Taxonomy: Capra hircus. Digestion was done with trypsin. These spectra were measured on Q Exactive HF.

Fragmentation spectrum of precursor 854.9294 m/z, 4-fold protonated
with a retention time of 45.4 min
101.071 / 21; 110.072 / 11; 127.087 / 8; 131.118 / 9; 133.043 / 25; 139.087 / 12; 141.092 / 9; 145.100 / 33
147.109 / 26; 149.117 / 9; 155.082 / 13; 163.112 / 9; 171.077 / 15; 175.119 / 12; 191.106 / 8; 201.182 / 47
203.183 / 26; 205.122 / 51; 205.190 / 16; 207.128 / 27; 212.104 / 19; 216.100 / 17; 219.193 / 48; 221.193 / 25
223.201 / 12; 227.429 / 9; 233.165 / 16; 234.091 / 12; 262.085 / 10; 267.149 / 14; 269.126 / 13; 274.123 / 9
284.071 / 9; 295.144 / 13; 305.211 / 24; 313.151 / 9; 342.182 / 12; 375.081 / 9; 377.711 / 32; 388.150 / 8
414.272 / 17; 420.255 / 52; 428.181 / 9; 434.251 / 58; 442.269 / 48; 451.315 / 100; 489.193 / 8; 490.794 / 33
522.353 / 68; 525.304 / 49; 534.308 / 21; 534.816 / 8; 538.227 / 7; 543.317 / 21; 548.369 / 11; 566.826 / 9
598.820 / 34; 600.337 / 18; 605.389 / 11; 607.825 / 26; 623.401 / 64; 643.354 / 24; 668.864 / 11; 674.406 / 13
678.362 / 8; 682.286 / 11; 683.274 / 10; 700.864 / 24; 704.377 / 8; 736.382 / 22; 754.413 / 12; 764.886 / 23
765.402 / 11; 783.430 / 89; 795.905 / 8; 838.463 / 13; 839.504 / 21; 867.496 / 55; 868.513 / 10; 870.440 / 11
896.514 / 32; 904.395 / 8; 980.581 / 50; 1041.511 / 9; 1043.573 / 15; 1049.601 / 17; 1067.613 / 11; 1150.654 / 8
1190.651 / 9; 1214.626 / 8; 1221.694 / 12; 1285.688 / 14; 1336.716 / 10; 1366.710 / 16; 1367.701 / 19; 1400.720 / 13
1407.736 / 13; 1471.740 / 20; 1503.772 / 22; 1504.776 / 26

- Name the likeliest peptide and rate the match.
  1. [iTRAQ8plex]-HTGPGILSM[Oxidation]AN[Deamidated]AGPNTNGSQFFIC[Carbamidomethyl]TAK[iTRAQ8plex] [0.98]

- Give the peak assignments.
  y1 at 451.32; y2 at 522.35; y3 at 623.40; y4 at 783.43; y5 at 896.51; y6 at 1043.57; y7 at 1190.65; b1 at 442.27; b2 at 543.32; b3 at 600.34; b5 at 754.41; b5++ at 377.71; b6 at 867.50; b6++ at 434.25; b7 at 980.58; b7++ at 490.79; b8 at 1067.61; b8++ at 534.31; b9++ at 607.83; b10 at 1285.69; b10++ at 643.35; b11 at 1400.72; b11++ at 700.86; b12 at 1471.74; b12++ at 736.38; b13++ at 764.89; b15++ at 870.44; y3-H2O at 605.39; b2-H2O at 525.30; b8-H2O at 1049.60; b9-CH4SO at 1150.65; b9-H2O++ at 598.82; b11-CH4SO at 1336.72; a1 at 414.27; a6 at 839.50; internal GP-CO at 127.09; internal GP at 155.08; internal PN at 212.10; internal C[Carbamidomethyl]T-CO at 234.09; internal C[Carbamidomethyl]T at 262.09; internal FF-CO at 267.15; internal GPN at 269.13; internal IC[Carbamidomethyl] at 274.12; internal FF at 295.14; internal PNT at 313.15; imm(Q) at 101.07; imm(H) at 110.07; imm(C(cam)) at 133.04; tag ion at 305.21

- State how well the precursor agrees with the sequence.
  The calculated m/z comes out at 854.9351, for an error of -6.7 ppm.

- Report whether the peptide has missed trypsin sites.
  No missed sites.